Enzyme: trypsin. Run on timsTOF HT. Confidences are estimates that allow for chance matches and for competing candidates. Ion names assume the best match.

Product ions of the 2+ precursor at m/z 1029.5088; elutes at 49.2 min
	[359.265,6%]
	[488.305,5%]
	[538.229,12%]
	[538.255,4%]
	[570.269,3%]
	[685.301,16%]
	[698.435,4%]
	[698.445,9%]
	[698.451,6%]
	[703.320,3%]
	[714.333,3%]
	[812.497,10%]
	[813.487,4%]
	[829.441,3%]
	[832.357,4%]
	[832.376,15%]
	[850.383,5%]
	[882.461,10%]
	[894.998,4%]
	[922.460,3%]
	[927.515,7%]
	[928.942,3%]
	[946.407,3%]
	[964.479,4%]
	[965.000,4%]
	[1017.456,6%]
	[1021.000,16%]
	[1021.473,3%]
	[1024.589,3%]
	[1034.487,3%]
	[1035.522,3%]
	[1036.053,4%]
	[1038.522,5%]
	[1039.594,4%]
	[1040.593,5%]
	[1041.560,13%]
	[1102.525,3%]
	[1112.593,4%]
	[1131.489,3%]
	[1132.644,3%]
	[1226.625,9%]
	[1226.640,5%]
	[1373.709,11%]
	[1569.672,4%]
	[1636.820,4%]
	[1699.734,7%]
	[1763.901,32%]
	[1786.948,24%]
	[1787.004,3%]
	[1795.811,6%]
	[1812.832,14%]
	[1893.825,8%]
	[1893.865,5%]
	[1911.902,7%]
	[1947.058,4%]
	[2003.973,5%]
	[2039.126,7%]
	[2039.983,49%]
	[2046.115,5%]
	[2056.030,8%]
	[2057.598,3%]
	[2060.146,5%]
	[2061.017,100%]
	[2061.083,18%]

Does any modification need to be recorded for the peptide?
Negative.

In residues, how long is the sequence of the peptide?
17 residues.

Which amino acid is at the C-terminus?
Lysine, written K.

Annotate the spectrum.
359.265: y3 | 488.305: y4 | 698.445: y6 | 812.497: y7 | 927.515: y8 | 1041.560: y9 | 1112.593: y10 | 1226.640: y11 | 1373.709: y12 | 1763.901: y15 | 882.461: y15^2+ | 538.229: b4 | 685.301: b5 | 832.376: b6 | 946.407: b7 | 1017.456: b8 | 1131.489: b9 | 1699.734: b14 | 850.383: b14^2+ | 1812.832: b15 | 1911.902: b16 | 1795.811: b15-17 | 1893.865: b16-18 | 1021.000: prec-17^2+

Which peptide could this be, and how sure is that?
MYKDFFNANDNPIELVK
Reliability: 99%